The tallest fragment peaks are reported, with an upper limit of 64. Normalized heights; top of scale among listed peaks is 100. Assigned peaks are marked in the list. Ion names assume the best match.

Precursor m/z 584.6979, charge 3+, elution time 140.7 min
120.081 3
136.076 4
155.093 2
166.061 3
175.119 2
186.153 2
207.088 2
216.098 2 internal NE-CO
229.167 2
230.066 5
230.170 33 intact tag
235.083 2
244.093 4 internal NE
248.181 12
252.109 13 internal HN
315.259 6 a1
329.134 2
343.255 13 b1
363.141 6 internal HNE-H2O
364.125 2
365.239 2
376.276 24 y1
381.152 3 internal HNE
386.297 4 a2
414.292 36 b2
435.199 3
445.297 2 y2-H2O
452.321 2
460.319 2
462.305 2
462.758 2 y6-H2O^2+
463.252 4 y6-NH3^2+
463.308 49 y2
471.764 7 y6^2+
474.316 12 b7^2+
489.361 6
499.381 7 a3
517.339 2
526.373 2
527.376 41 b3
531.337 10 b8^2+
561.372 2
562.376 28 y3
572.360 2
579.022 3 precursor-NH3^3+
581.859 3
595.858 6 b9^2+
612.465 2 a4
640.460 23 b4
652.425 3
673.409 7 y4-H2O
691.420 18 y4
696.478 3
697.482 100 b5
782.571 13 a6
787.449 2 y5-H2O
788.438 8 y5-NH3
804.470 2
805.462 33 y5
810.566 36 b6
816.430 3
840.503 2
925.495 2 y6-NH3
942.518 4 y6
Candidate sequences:
1) [+229.1629]-LAILGIHNEVSK[+229.1629] (prob. 99%)
Mods: a TMT 6/10/11-plex tag on the N-terminus and a TMT 6/10/11-plex tag on K12 | Formula: C74[13C]8H140N18[15N]2O21 | Explained intensity: 87% | Bond coverage: 11 of 11 | Protein match: Alpha-actinin-1 (ACTN1, P12814) | Residues: 566-577

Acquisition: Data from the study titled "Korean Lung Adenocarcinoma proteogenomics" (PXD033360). Biological source: Homo sapiens. Experimental condition: material: lung tissue; clinical group: never-smoker lung adenocarcinoma without EGFR or ALK alteration; extract: tryptic peptides, high-pH reversed-phase fraction, global proteome; fraction: 3. Digest: trypsin. Instrument: Q Exactive (fragmentation by HCD).